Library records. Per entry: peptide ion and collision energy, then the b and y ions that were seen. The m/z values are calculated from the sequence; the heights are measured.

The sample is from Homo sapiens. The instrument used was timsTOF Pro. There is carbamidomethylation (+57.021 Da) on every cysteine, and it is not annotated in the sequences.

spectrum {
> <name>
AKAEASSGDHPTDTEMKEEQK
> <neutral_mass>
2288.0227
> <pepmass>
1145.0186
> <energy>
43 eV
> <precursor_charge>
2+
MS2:
275.171 [807] y2
400.219 [999] b4
471.256 [730] b5
533.257 [256] y4
792.392 [717] y6
817.369 [256] b9
954.428 [128] b10
1137.509 [128] y9
1472.669 [346] y12
}

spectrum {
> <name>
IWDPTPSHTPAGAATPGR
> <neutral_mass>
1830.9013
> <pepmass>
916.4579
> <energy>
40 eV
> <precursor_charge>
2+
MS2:
415.198 [344] b3
501.278 [344] y5
629.337 [67] y7
700.374 [310] y8
710.351 [999] b6
797.426 [648] y9
898.474 [74] y10
1035.533 [223] y11
1219.618 [142] y13
}

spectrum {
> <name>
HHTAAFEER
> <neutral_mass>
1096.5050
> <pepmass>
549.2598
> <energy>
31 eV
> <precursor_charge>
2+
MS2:
275.125 [709] b2
304.162 [898] y2
376.173 [999] b3
433.204 [709] y3
447.210 [319] b4
518.247 [739] b5
651.310 [376] y5
665.315 [145] b6
722.347 [753] y6
823.394 [666] y7
960.453 [348] y8
}

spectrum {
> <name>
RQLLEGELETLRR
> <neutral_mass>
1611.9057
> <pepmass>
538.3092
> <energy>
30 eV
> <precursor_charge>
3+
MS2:
273.180 [570] y4^2
285.167 [788] b2
331.220 [373] y2
337.701 [464] y5^2
394.243 [767] y6^2
398.251 [478] b3
444.304 [197] y3
458.764 [176] y7^2
487.275 [760] y8^2
511.335 [816] b4
545.352 [408] y4
585.312 [408] b10^2
608.338 [436] y10^2
640.378 [746] b5
664.880 [415] y11^2
674.394 [317] y5
697.399 [999] b6
719.904 [324] b12^2
728.910 [689] y12^2
826.442 [795] b7
939.526 [70] b8
973.543 [289] y8
1068.568 [267] b9
1215.669 [162] y10
}

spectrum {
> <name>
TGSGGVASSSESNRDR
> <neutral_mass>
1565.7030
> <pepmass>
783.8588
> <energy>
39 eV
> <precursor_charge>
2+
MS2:
360.151 [819] b5
459.220 [639] b6
530.257 [999] b7
560.290 [213] y4
647.322 [164] y5
776.365 [770] y6
1007.428 [360] b12
1108.498 [868] y10
}

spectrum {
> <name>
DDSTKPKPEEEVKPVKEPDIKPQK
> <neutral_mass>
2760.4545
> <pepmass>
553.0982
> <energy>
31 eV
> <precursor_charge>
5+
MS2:
231.061 [265] b2
275.171 [500] y2
307.205 [347] y5^2
318.093 [250] b3
372.224 [999] y3
413.245 [240] y7^2
500.319 [550] y4
541.814 [270] y9^2
613.403 [209] y5
628.786 [214] b11^2
639.874 [469] y11^2
678.320 [153] b12^2
703.922 [240] y12^2
728.430 [173] y6
742.367 [143] b13^2
753.456 [204] y13^2
772.384 [194] b7
790.894 [265] b14^2
825.483 [255] y7
840.428 [214] b15^2
882.499 [280] y15^2
904.475 [112] b16^2
947.020 [107] y16^2
954.525 [235] y8
995.546 [382] y17^2
998.479 [117] b9
1082.620 [255] y9
1127.521 [112] b10
1256.564 [51] b11
}